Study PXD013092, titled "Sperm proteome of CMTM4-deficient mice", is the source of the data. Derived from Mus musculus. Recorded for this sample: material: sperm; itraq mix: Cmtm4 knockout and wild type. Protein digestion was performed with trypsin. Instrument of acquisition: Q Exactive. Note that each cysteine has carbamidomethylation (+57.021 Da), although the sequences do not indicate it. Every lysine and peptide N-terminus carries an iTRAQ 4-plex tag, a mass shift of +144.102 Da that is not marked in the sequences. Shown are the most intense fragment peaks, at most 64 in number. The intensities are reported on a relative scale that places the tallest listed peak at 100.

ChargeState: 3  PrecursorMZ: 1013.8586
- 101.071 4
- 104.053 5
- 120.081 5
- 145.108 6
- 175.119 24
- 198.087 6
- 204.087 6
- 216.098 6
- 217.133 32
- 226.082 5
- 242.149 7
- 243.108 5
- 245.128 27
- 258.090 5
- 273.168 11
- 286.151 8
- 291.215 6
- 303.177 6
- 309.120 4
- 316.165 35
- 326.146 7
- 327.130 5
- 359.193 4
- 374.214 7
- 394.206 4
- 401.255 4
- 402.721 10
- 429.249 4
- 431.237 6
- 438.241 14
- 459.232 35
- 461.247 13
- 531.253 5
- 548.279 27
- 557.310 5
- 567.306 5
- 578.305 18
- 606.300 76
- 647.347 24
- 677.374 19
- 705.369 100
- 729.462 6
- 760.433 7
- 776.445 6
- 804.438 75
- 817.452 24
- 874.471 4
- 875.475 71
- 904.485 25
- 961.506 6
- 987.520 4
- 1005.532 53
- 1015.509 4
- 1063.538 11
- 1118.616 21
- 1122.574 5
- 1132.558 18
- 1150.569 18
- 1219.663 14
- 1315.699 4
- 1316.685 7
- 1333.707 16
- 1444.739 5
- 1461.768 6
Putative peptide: QGEFVVAMGSPFALQNTITSGIVSSAQR [0.99]
PTMs: only the fixed ones
Formula: C130[13C]3H215N36[15N]O42S
Matched intensity: 90%
Bond coverage: 22 of 27
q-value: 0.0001
Protein: Serine protease HTRA2, mitochondrial (Htra2, Q9JIY5)
Protein's organism: Mus musculus
Observed mass: 3038.554 Da
What each peak is:
m/z 705.37: b5+
m/z 606.30: b4+
m/z 804.44: b6+
m/z 875.48: b7+
m/z 1005.53: y10+
m/z 316.17: int. PFA
m/z 459.23: b3+
m/z 217.13: int. PF-CO
m/z 548.28: y5+
m/z 245.13: int. PF
m/z 904.49: y9+
m/z 817.45: y8+
m/z 175.12: y1+
m/z 647.35: y6+
m/z 1118.62: y11+
m/z 677.37: a5+
m/z 1150.57: b10+
m/z 1132.56: b10-H2O+
m/z 578.31: a4+
m/z 1333.71: y13+
m/z 1219.66: y12+
m/z 461.25: y4+
m/z 1063.54: b9+
m/z 273.17: b1+
m/z 286.15: y2-NH3+
m/z 1316.69: y13-NH3+
m/z 374.21: y3+
m/z 242.15: int. LQ
m/z 760.43: y7+
m/z 145.11: intact tag
m/z 1461.77: y14+
m/z 303.18: y2+
m/z 216.10: int. NT
m/z 431.24: a3+
m/z 776.45: a6+
m/z 198.09: int. NT-H2O
m/z 243.11: int. QN
m/z 120.08: imm F
m/z 1444.74: y14-NH3+
m/z 557.31: int. PFALQ
m/z 1122.57: a10+
m/z 104.05: imm M
m/z 531.25: y5-NH3+
m/z 429.25: int. PFAL
m/z 359.19: int. ITSG
m/z 987.52: y10-H2O+
m/z 1315.70: y13-H2O+
m/z 101.07: imm Q